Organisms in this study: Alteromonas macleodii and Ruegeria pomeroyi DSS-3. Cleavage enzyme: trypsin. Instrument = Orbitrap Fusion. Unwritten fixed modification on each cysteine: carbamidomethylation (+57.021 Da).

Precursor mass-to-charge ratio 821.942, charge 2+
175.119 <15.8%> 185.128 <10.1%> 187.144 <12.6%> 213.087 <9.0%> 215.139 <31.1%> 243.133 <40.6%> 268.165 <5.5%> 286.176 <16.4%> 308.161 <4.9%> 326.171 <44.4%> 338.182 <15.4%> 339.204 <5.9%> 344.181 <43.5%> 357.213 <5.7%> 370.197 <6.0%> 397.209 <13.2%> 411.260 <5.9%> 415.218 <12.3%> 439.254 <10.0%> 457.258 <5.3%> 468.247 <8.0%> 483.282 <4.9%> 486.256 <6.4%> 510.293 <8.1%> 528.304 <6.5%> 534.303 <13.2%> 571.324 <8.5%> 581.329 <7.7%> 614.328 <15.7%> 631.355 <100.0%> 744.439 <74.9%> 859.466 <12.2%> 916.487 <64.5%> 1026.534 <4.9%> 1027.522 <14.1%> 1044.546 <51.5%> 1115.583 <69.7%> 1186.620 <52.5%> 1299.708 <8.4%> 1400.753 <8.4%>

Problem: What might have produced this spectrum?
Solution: LETLAAQGDLPPVYR, probability 99%

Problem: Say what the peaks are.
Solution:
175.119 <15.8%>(y(1)+) 185.128 <10.1%>(internal-LA) 187.144 <12.6%>(?) 213.087 <9.0%>(?) 215.139 <31.1%>(a(2)+) 243.133 <40.6%>(b(2)+) 268.165 <5.5%>(internal-TLA-H2O) 286.176 <16.4%>(internal-TLA) 308.161 <4.9%>(?) 326.171 <44.4%>(b(3)-H2O+) 338.182 <15.4%>(y(2)+) 339.204 <5.9%>(?) 344.181 <43.5%>(b(3)+) 357.213 <5.7%>(internal-TLAA) 370.197 <6.0%>(?) 397.209 <13.2%>(?) 411.260 <5.9%>(?) 415.218 <12.3%>(internal-ETLA) 439.254 <10.0%>(b(4)-H2O+) 457.258 <5.3%>(?) 468.247 <8.0%>(?) 483.282 <4.9%>(?) 486.256 <6.4%>(?) 510.293 <8.1%>(b(5)-H2O+) 528.304 <6.5%>(b(5)+) 534.303 <13.2%>(y(4)+) 571.324 <8.5%>(?) 581.329 <7.7%>(b(6)-H2O+) 614.328 <15.7%>(y(5)-NH3+) 631.355 <100.0%>(y(5)+) 744.439 <74.9%>(y(6)+) 859.466 <12.2%>(y(7)+) 916.487 <64.5%>(y(8)+) 1026.534 <4.9%>(y(9)-H2O+) 1027.522 <14.1%>(y(9)-NH3+) 1044.546 <51.5%>(y(9)+) 1115.583 <69.7%>(y(10)+) 1186.620 <52.5%>(y(11)+) 1299.708 <8.4%>(y(12)+) 1400.753 <8.4%>(y(13)+)